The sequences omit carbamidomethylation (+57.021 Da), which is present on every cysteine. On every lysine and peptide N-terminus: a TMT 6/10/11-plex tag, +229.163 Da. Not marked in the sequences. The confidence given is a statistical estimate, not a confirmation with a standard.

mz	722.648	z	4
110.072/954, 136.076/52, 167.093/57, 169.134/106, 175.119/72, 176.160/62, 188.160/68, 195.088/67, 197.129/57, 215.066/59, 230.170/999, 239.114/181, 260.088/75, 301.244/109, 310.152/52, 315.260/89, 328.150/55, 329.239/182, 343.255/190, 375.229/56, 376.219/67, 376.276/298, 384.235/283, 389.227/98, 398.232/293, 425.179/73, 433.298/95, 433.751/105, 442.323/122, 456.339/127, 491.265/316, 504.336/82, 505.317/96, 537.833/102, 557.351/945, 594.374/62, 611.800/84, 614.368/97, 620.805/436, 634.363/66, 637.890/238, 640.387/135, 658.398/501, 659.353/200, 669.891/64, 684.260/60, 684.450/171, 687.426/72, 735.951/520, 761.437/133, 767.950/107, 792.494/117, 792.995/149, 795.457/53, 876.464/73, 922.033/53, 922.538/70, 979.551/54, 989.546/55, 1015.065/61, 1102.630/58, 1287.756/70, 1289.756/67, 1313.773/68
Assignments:
mz,ion
376.276,y1 +K
505.317,y2 +E
634.363,y3 +E
669.891,y7(2+)
767.950,y9(2+) +PV
329.239,b1 +V
442.323,b2 +L
557.351,b3 +D
658.398,b4 +T
795.457,b5 +H
398.232,b5(2+)
433.751,b6(2+) +A
491.265,b7(2+) +D
620.805,b10(2+) +SGD
637.890,y7-CH4SO(2+)
735.951,y9-CH4SO(2+)
640.387,b4-H2O
389.227,b5-H2O(2+)
611.800,b10-H2O(2+)
301.244,a1
169.134,int. PV-CO
197.129,int. PV
239.114,int. TH
260.088,int. DSG
310.152,int. THA
425.179,int. DTHA
110.072,H immonium
230.170,intact tag
Leading candidate: VLDTHADSGDLPVSLM(+15.99)KEEK - 0.99
PTMs: oxidation on M16 | Elemental formula: C117[13C]12H214N27[15N]3O41S | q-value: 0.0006 | Protein match: Microtubule-associated protein (Map4, A0A0G2JFH2) | Observed mass: 2886.563 Da | Residues whose order the peaks leave open: S8-D10, P12-V13, S14-K17

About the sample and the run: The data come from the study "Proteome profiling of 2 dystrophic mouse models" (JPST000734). Species of origin: Mus musculus. Proteome profiling of tibialis anterior muscle from wild-type C57BL/6 mice and two dystrophin-deficient Duchenne muscular dystrophy models (mdx and mdx52) at three ages, with three mice per group. Each age was analysed as one TMT10 set containing all three genotypes, then fractionated by peptide isoelectric focusing. Sample conditions: strain: C57BL/6 background; material: tibialis anterior muscle; health: mixed: healthy and Duchenne muscular dystrophy models; time: 16 weeks of age; multiplexed genotypes: wild type, mdx, mdx52 (3 mice each); fraction: IEF fraction 44. Protease: trypsin. Fragmentation by HCD; spectra measured on Q Exactive.